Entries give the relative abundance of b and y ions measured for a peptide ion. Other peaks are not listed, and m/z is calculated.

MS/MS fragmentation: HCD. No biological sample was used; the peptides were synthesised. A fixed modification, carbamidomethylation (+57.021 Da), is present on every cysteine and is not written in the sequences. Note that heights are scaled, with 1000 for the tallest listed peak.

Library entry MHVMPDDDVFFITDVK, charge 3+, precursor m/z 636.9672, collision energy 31
147.113 180 (y1+), 246.181 390 (y2+), 269.107 240 (b2+)
361.208 170 (y3+), 361.708 20 (y6++), 368.175 600 (b3+)
435.242 80 (y7++), 462.256 450 (y4+), 471.178 60 (b8++)
499.216 530 (b4+), 520.712 20 (b9++), 575.340 690 (y5+)
711.295 60 (b6+), 722.408 980 (y6+), 826.322 80 (b7+)
869.477 940 (y7+), 941.349 1000 (b8+), 968.545 20 (y8+)
1040.418 540 (b9+), 1187.486 110 (b10+), 1334.554 20 (b11+)

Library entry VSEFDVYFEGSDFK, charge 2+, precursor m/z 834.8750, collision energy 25
147.113 30 (y1+), 187.108 130 (b2+), 294.181 80 (y2+)
316.150 140 (b3+), 409.208 40 (y3+), 463.219 80 (b4+)
496.240 40 (y4+), 553.262 210 (y5+), 578.246 250 (b5+)
677.314 140 (b6+), 682.304 200 (y6+), 741.825 30 (y12++)
785.341 30 (y13++), 829.373 500 (y7+), 840.377 50 (b7+)
987.446 20 (b8+), 992.436 1000 (y8+), 1091.504 270 (y9+)
1116.488 20 (b9+), 1206.531 440 (y10+), 1353.600 330 (y11+)
1482.642 120 (y12+), 1569.674 100 (y13+)

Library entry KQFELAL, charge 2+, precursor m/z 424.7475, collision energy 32
132.102 1000 (y1+), 203.139 300 (y2+), 257.161 100 (b2+)
267.140 20 (b4++), 404.229 80 (b3+), 533.272 420 (b4+)
646.356 430 (b5+), 717.393 170 (b6+)

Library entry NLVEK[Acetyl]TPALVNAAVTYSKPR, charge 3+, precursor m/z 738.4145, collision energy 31
175.119 60 (y1+), 228.134 540 (b2+), 272.172 170 (y2+)
327.203 360 (b3+), 376.208 20 (y6++), 400.267 50 (y3+)
425.743 20 (y7++), 456.245 60 (b4+), 487.299 90 (y4+)
496.780 20 (y9++), 553.801 60 (y10++), 554.324 10 (b10++)
603.336 70 (y11++), 626.351 70 (b5+), 650.362 140 (y5+)
659.878 110 (y12++), 695.396 60 (y13++), 727.398 60 (b6+)
743.922 1000 (y14++), 751.410 450 (y6+), 794.446 460 (y15++)
850.478 310 (y7+), 879.499 90 (y16++), 895.488 50 (b8+)
921.515 350 (y8+), 944.020 120 (y17++), 992.552 280 (y9+)
993.555 140 (y18++), 1008.572 30 (b9+), 1106.595 690 (y10+)
1205.664 380 (y11+), 1318.748 120 (y12+), 1389.785 40 (y13+)
1486.838 410 (y14+), 1587.885 60 (y15+)

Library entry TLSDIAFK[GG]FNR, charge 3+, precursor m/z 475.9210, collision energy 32
175.119 170 (y1+), 215.139 380 (b2+), 289.162 280 (y2+)
302.171 20 (b3+), 339.688 90 (y4++), 413.222 270 (y5++)
417.198 130 (b4+), 436.230 1000 (y3+), 448.741 130 (y6++)
505.283 100 (y7++), 530.282 40 (b5+), 562.796 10 (y8++)
601.319 20 (b6+), 606.312 50 (y9++), 678.368 730 (y4+)
748.388 10 (b7+), 825.437 910 (y5+), 896.474 960 (y6+)
1009.558 110 (y7+), 1124.585 30 (y8+), 1211.617 10 (y9+)

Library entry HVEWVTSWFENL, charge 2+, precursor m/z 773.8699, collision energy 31
132.102 210 (y1+), 237.135 490 (b2+), 246.145 850 (y2+)
366.177 340 (b3+), 375.187 160 (y3+), 376.690 80 (b6++)
513.246 160 (b8++), 522.256 190 (y4+), 552.257 450 (b4+)
651.325 1000 (b5+), 708.335 120 (y5+), 752.373 580 (b6+)
839.405 740 (b7+), 896.415 70 (y7+), 1025.484 720 (b8+)
1172.552 380 (b9+), 1301.595 350 (b10+)

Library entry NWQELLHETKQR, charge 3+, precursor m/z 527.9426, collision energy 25
301.130 114 (b2+), 399.714 68 (y6++), 429.188 45 (b3+)
456.257 68 (y7++), 512.799 114 (y8++), 532.320 45 (y4+)
577.320 386 (y9++), 641.349 1000 (y10++), 661.363 45 (y5+)
734.389 136 (y11++), 798.422 23 (y6+)

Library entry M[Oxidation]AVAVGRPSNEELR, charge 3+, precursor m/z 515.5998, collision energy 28
175.119 20 (y1+), 219.080 170 (b2+), 288.203 60 (y2+)
318.148 180 (b3+), 389.185 30 (b4+), 488.254 20 (b5+)
529.273 220 (y9++), 578.807 240 (y10++), 614.326 1000 (y11++)
663.860 620 (y12++), 699.378 160 (y13++), 844.416 30 (y7+)

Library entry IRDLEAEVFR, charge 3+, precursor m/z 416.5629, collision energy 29
175.119 330 (y1+), 193.113 60 (b3++), 211.132 50 (y3++)
270.192 50 (b2+), 314.177 70 (b5++), 322.187 630 (y2+)
349.695 10 (b6++), 385.219 450 (b3+), 421.256 1000 (y3+)
498.303 590 (b4+), 550.298 630 (y4+), 567.799 30 (y9++)
621.336 600 (y5+), 627.346 840 (b5+), 698.383 400 (b6+)
750.378 50 (y6+), 827.426 230 (b7+)

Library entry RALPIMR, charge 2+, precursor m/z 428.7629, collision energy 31
175.119 1000 (y1+), 219.645 90 (b4++), 228.146 30 (b2+)
258.652 30 (y4++), 306.159 30 (y2+), 315.194 10 (y5++)
341.230 260 (b3+), 438.282 30 (b4+), 516.296 350 (y4+)
551.366 510 (b5+), 629.380 220 (y5+), 682.407 310 (b6+)
700.417 400 (y6+)